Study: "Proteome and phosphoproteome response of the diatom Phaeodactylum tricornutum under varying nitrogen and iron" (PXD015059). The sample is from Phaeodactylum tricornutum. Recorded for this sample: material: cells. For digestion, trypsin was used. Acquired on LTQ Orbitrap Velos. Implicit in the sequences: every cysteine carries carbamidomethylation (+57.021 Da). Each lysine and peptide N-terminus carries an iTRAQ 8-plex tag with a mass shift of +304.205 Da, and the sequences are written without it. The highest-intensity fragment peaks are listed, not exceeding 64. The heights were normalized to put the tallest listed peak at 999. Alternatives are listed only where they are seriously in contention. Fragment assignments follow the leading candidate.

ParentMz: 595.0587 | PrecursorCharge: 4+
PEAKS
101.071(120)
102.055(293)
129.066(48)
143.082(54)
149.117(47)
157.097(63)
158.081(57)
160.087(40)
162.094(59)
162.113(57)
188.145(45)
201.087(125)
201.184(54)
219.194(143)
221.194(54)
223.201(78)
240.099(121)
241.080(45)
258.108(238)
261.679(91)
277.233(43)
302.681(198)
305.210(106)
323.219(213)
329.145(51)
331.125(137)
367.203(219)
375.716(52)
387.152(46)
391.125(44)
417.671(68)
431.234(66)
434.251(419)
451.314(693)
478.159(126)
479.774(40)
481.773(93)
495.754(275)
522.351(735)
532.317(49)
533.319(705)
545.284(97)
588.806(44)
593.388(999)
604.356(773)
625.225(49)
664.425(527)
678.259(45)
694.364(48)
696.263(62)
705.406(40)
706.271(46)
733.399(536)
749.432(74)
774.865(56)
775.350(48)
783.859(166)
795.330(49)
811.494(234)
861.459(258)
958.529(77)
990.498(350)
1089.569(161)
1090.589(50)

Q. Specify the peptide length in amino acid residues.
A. It has 16 residues.

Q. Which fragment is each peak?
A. 101.071 (imm Q), 102.055 (imm E), 143.082 (int AA), 201.087 (int AE), 258.108 (int EQ), 261.679 (y2 2+), 305.210 (tag ion), 329.145 (int AEQ), 331.125 (int SDQ), 391.125 (int DQM[Oxidation]), 434.251 (b1), 451.314 (y1), 478.159 (int SDQM[Oxidation]), 479.774 (y6 2+), 522.351 (y2), 533.319 (b2), 593.388 (y3), 604.356 (b3), 664.425 (y4), 694.364 (y10 2+), 705.406 (a4), 733.399 (b4), 811.494 (y5), 861.459 (b5), 958.529 (y6), 990.498 (b6), 1089.569 (b7)

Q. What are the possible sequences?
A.
* EVAEQEVSDQM[Oxidation]FAAAK - confident